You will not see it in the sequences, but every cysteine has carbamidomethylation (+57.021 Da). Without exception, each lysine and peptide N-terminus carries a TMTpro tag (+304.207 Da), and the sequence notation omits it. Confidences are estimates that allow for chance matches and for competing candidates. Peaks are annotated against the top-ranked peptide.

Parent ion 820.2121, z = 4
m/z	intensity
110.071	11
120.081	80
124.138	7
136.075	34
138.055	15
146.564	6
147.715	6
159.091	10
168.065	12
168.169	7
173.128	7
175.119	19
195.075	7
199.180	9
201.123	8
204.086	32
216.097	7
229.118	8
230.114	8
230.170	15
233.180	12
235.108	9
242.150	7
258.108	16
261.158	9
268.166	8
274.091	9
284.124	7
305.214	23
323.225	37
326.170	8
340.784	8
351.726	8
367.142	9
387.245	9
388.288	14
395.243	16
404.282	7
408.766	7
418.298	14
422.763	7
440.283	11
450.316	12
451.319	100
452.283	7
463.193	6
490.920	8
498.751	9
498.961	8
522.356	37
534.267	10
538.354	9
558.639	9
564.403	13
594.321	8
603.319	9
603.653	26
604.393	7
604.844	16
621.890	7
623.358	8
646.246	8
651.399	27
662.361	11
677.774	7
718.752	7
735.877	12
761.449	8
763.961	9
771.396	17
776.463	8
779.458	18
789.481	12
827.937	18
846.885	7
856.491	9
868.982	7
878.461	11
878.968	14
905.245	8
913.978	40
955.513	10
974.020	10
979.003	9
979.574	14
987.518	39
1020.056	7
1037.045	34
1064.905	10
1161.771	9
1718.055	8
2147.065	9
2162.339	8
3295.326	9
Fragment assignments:
mz,ion
120.081,imm(F)
305.214,intact tag
451.319,y1
522.356,y2
604.844,b5²⁺
651.399,y3
662.361,b6²⁺
735.877,b7²⁺
761.449,y4-H2O
771.396,b8²⁺
779.458,y4
827.937,b9²⁺
878.461,b10²⁺
878.968,b10²⁺ iso1
913.978,b11²⁺
979.003,b12-NH3²⁺
979.574,y6
987.518,b12²⁺
1037.045,b13²⁺
Matches:
1. NNNEKDM(ox)ALTAFVLISLQEAK (99%)
Modified residues: oxidation on M7
Calculated monoisotopic mass: 3276.8209 Da
Error: -0.5 ppm
Explained intensity: 41%
From protein: Complement C3 (C3, P01024)
Organism: Homo sapiens
Observed mass: 3276.819 Da

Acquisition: The sample originates from Homo sapiens. Peptides were produced with trypsin as the protease. Instrument = Orbitrap Exploris 480; fragmentation = HCD.